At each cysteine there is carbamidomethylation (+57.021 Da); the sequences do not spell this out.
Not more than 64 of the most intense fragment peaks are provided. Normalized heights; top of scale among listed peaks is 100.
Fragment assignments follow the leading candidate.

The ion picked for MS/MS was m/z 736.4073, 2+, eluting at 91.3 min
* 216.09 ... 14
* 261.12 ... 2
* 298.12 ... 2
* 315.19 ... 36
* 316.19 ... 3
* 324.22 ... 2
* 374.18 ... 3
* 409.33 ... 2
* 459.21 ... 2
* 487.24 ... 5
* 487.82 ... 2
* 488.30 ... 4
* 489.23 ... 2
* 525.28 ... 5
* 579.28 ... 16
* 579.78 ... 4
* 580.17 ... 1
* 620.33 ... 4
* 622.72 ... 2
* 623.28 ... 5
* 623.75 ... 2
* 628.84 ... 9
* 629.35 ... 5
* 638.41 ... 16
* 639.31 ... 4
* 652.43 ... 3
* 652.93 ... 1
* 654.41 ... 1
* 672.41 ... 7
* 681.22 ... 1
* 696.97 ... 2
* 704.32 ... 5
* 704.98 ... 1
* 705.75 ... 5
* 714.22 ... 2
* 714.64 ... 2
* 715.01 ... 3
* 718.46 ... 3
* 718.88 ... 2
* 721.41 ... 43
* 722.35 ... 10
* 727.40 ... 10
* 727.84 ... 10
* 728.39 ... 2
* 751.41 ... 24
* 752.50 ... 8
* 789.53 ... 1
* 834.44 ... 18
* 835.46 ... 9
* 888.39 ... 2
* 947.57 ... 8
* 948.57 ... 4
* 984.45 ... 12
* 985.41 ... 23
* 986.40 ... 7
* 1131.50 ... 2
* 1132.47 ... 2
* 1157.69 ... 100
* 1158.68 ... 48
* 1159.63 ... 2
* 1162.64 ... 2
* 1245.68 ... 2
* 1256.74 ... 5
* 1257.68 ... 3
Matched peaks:
261.12: y_2 +NK
721.41: y_6
834.44: y_7 +I
947.57: y_8 +I
1157.69: y_10 +PI
579.28: y_10^2
1256.74: y_11 +V
628.84: y_11^2
216.09: b_2 +SQ
315.19: b_3 +V
525.28: b_5 +PI
638.41: b_6 +I
751.41: b_7 +I
704.32: y_6-NH3
298.12: b_3-NH3
727.40: parent-H2O^2
639.31: b_6 M+1
722.35: y_6 M+1
752.50: b_7 M+1
835.46: y_7 M+1
948.57: y_8 M+1
1158.68: y_10 M+1
1257.68: y_11 M+1
Best match: SQVPIIIPSEFNK
P(correct): 99%
PTMs: none | Calculated mass: 1470.8082 Da | Mass error: -5.6 ppm | Share of listed intensity explained: 73% | Bond coverage: 6 of 12 | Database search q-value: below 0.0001 | From protein: PH domain-containing protein (AB1Y20_004826, A0AB34IZV7) | Residues: 222-234 | Residues whose order the peaks leave open: S1-Q2, P4-I5, P8-F11, N12-K13

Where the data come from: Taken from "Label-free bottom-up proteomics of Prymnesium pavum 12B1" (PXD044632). Species of origin: Prymnesium parvum. Sample details: strain: 12B1; material: lyophilized cell pellet; extract: tryptic peptides (urea/SDS lysate). Digested with trypsin. MS/MS on Orbitrap Fusion, fragmentation by CID. Low-resolution MS/MS; allow 0.5 m/z on fragment masses.